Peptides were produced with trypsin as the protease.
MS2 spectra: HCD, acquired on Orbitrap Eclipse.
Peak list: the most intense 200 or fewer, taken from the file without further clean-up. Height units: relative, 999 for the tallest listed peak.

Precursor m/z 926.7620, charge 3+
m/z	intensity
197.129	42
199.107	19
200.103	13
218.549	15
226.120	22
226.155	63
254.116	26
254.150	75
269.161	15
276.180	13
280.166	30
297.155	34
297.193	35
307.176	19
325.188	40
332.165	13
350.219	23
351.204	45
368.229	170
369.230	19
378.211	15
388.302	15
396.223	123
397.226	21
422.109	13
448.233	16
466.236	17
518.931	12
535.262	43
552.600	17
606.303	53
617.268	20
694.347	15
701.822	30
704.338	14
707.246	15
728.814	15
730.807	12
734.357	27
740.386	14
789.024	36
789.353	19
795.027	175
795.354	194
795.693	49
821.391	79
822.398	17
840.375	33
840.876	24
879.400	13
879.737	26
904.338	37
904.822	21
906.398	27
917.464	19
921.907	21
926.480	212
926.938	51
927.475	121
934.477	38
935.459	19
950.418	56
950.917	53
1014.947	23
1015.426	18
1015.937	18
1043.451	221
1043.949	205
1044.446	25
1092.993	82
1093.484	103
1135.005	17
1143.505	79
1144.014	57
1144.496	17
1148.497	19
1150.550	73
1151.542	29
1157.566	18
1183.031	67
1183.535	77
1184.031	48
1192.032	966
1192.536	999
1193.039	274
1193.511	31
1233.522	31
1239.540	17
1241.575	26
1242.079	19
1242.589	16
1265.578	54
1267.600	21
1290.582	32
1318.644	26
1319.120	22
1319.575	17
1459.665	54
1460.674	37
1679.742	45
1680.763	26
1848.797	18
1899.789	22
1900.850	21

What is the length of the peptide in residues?
Residue count: 28.

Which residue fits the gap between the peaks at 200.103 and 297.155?
The match is proline (P): gap 97.052, residue mass 97.053.

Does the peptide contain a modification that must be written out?
No modifications to list.

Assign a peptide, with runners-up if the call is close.
#1 AAGPVPTVGEGYGYGHDSELSQASAAMR | confident

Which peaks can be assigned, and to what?
197.129: int PV, 199.107: int PT, 200.103: b3, 226.120: int AGP, 254.150: int GPV, 269.161: a4, 297.155: b4, 325.188: int AGPV, 351.204: int GPVP, 368.229: a5, 369.230: a5 iso1, 378.211: b5-H2O, 396.223: b5, 397.226: b5 iso1, 448.233: y4, 535.262: y5, 606.303: y6, 701.822: y13(2+), 734.357: y7, 821.391: y8, 822.398: y8 iso1, 840.375: y16(2+), 840.876: y16(2+) iso1, 879.400: y26(3+), 879.737: y26(3+) iso1, 921.907: y17(2+), 934.477: y9, 950.418: y18(2+), 950.917: y18(2+) iso1, 1014.947: y19(2+), 1043.451: y20(2+), 1043.949: y20(2+) iso1, 1044.446: y20(2+) iso2, 1092.993: y21(2+), 1143.505: y22(2+), 1144.014: y22(2+) iso1, 1150.550: y11, 1183.031: y23-H2O(2+), 1183.535: y23-H2O(2+) iso1, 1184.031: y23-H2O(2+) iso2, 1192.032: y23(2+), 1192.536: y23(2+) iso1, 1193.039: y23(2+) iso2, 1241.575: y24(2+), 1242.079: y24(2+) iso1, 1242.589: y24(2+) iso2, 1265.578: y12, 1459.665: y14, 1460.674: y14 iso1, 1679.742: y16